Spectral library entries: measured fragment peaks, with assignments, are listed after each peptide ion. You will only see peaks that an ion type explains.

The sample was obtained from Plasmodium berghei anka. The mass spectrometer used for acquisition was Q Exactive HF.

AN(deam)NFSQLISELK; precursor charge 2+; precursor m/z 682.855
[120.081,362] [imm F]
[129.102,221] [y1-H2O+]
[147.113,188] [y1+]
[187.072,179] [b2+]
[230.077,120] [int(N(deam)N)]
[260.196,309] [y2+]
[301.114,367] [b3+]
[329.180,126] [int(SQL)]
[476.272,648] [y4+]
[589.355,385] [y5+]
[702.434,271] [y6+]
[776.346,114] [b7+]
[813.474,191] [y7-NH3+]
[830.502,217] [y7+]
[917.530,1000] [y8+]
[1064.603,249] [y9+]
Certainty: good

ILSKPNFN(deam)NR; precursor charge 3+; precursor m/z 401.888
[84.081,86] [imm K-NH3]
[86.097,1000] [imm L/I]
[120.081,23] [imm F]
[173.128,21] [int(LS-CO)]
[175.119,41] [y1+]
[198.124,61] [int(SK-H2O)]
[199.180,212] [a2+]
[201.124,21] [int(LS)]
[212.103,55] [int(PN)]
[216.134,195] [int(SK)]
[227.176,26] [b2+]
[272.136,36] [y2-NH3+]
[289.162,624] [y2+]
[359.171,17] [int(PNF)]
[373.167,19] [y6-NH3++]
[381.680,160] [y6++]
[386.178,16] [y3-H2O+]
[404.189,66] [y3+]
[437.215,13] [y7-NH3++]
[445.726,65] [y7++]
[474.200,36] [int(PNFN(deam))]
[489.245,58] [y8++]
[545.787,55] [y9++]
[551.256,70] [y4+]
[665.300,50] [y5+]
[745.331,26] [y6-NH3+]
[762.352,543] [y6+]
Certainty: firm